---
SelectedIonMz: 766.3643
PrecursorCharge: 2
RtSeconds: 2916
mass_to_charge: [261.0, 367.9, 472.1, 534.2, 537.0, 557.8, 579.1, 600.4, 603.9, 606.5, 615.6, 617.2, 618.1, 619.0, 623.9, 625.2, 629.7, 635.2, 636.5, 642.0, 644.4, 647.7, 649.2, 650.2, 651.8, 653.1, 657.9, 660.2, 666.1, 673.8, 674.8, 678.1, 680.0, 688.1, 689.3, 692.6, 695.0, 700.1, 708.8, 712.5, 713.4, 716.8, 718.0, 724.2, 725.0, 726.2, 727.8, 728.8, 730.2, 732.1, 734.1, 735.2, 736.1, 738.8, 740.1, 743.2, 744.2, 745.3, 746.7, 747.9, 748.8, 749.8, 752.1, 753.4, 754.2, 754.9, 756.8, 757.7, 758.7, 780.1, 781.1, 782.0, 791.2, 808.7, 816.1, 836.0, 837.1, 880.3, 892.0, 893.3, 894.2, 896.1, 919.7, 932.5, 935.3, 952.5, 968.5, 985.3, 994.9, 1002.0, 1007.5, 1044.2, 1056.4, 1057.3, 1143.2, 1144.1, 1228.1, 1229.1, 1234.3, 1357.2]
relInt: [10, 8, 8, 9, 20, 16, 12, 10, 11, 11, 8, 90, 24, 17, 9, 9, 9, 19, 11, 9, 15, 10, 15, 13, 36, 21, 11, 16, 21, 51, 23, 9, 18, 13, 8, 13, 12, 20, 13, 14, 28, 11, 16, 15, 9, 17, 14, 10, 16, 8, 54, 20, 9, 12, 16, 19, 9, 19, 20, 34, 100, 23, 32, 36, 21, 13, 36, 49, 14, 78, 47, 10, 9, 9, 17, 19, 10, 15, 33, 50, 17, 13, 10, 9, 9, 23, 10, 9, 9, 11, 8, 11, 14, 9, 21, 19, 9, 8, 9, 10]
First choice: M(ox)LQSYLGADSFQR
Estimated confidence: 99%
Other possibilities: none close
Precursor mass error: +0.2 ppm | Bonds covered: 7 of 12 | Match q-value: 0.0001 | Measured neutral mass: 1530.714 Da | Order not fixed by the main ion series: Q3-S4, G7-A8, S10-R13
What each peak is: {"261.0": "b2", "537.0": "y4", "692.6": "y12(2+)", "734.1": "b6-18", "735.2": "b6-18 isotope", "752.1": "b6", "780.1": "y7", "781.1": "y7 isotope", "791.2": "b7-18", "880.3": "b8", "893.3": "y8", "894.2": "y8 isotope", "1056.4": "y9", "1057.3": "y9 isotope"}

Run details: Proteins were cut into peptides with trypsin. MS/MS fragmentation: CID. Low-resolution MS/MS; allow 0.5 m/z on fragment masses.